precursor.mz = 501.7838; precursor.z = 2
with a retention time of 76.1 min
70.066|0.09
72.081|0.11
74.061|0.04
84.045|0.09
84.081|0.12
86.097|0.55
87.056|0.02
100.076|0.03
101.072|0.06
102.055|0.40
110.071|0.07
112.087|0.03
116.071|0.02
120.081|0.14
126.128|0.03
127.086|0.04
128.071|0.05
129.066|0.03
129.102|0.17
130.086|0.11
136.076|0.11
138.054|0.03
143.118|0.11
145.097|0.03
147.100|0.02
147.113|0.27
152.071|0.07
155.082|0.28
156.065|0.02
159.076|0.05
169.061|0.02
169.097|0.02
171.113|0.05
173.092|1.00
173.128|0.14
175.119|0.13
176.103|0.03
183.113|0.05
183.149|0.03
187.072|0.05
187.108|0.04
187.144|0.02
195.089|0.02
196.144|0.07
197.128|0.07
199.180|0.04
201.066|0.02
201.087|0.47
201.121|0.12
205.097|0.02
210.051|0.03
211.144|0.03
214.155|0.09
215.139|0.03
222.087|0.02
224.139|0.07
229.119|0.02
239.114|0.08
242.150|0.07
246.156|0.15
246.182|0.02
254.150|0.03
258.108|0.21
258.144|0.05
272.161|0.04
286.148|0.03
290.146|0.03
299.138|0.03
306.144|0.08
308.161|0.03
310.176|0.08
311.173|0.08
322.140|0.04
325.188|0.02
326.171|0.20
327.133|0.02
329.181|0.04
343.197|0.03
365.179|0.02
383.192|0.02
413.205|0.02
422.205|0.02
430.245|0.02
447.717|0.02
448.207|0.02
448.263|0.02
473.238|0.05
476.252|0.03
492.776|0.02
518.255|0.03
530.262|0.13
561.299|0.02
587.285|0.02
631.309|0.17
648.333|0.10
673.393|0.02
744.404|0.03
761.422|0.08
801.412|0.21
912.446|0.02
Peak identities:
175.119: y1
246.156: y2
561.299: y5
648.333: y6
761.422: y7
242.150: b2
631.309: y6-17
224.139: b2-18
101.072: a1
214.155: a2
492.776: precursor-18^2
84.045: imm. Q-17
86.097: imm. L/I
112.087: imm. R-17
Putative peptide: QLISISDAR [99%]
Modified residues: none; Chemical formula: C42H75N13O15; Monoisotopic mass: 1001.5506 Da; Precursor mass error: +2.5 ppm; Explained intensity: 19%; Bonds covered: 5 of 8; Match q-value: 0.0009; Species: Caenorhabditis elegans; Residues whose order the peaks leave open: Q1-L2, I5-D7

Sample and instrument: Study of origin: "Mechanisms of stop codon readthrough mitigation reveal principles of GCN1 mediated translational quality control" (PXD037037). Species listed for the study: Caenorhabditis elegans and Homo sapiens. Proteins were cut into peptides with trypsin. Instrument = Q Exactive HF; fragmentation = HCD.